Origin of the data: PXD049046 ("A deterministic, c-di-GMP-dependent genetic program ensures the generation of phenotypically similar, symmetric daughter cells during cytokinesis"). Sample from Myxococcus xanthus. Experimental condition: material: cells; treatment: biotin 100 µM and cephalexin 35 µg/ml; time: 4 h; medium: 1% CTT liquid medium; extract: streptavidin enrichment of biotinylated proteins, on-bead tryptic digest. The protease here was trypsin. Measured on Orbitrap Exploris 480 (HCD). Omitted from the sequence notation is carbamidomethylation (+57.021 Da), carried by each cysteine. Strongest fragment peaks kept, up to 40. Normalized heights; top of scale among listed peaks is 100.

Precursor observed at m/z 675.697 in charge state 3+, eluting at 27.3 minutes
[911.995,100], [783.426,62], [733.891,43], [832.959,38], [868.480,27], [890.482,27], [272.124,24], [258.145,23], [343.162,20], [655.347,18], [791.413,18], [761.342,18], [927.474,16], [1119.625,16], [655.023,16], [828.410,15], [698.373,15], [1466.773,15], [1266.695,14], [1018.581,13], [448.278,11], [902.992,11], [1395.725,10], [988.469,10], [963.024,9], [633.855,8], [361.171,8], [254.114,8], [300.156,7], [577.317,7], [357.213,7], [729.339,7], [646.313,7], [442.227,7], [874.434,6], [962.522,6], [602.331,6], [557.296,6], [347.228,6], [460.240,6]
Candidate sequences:
1) TTSAVVAEFTKVDVETVTK: almost certain, 99%
Formula: C89H149N21O32
Share of listed intensity explained: 81%
Bonds covered: 15 of 18
Source protein: Large ribosomal subunit protein uL10 (rplJ, Q1D7U5)
Precursor neutral mass: 2024.069 Da
Order not fixed by the main ion series: D13-V14, V17-K19
Peak assignments: 258.145 internal SAV; 272.124 b(3)-H2O; 300.156 internal VAE; 343.162 b(4)-H2O; 347.228 y(3); 357.213 internal SAVV; 361.171 b(4); 442.227 b(5)-H2O; 448.278 y(4); 460.240 b(5); 577.317 y(5); 633.855 y(11)²⁺; 698.373 y(12)²⁺; 733.891 y(13)²⁺; 783.426 y(14)²⁺; 791.413 y(7); 832.959 y(15)²⁺; 868.480 y(16)²⁺; 890.482 y(8); 902.992 y(17)-H2O²⁺; 911.995 y(17)²⁺; 962.522 y(18)²⁺; 963.024 y(18)²⁺ iso1; 1018.581 y(9); 1119.625 y(10); 1266.695 y(11); 1395.725 y(12); 1466.773 y(13)